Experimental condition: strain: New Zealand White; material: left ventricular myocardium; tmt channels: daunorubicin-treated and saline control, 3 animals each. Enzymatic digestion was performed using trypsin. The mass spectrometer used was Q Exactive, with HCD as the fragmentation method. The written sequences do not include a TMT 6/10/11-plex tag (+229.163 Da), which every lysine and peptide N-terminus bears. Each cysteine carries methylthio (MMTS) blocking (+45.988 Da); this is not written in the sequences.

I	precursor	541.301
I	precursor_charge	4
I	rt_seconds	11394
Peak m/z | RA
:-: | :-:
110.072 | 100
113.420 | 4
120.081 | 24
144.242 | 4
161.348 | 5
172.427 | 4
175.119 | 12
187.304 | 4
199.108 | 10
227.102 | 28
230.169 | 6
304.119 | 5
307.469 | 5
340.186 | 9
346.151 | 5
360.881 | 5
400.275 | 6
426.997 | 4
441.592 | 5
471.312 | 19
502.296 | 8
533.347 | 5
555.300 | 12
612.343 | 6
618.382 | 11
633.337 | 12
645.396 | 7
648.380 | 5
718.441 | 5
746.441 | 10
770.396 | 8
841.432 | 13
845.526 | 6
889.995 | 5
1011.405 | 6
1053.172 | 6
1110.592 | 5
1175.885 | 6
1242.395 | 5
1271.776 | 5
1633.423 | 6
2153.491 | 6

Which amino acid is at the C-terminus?
Residue: arginine (R).

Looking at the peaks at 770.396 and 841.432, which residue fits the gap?
That is a gap of 71.036, so it matches alanine (A) (residue mass 71.037).

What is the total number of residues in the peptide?
17 residues long.

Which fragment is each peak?
  175.119 y1
  502.296 y4
  633.337 y5
  770.396 y6
  841.432 y7
  400.275 b2
  471.312 b3
  618.382 b4
  746.441 b5
  555.300 b8++
  718.441 a5
  199.108 internal PE-CO
  227.102 internal PE
  340.186 internal PEI
  110.072 imm. H
  120.081 imm. F
  230.169 whole tag

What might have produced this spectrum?
GIAFQHPEIVAHMDLVR
Confidence: 0.99
Lower-ranked matches: -

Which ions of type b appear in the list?
b2, b3, b4, b5 and b8.

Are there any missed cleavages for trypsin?
None.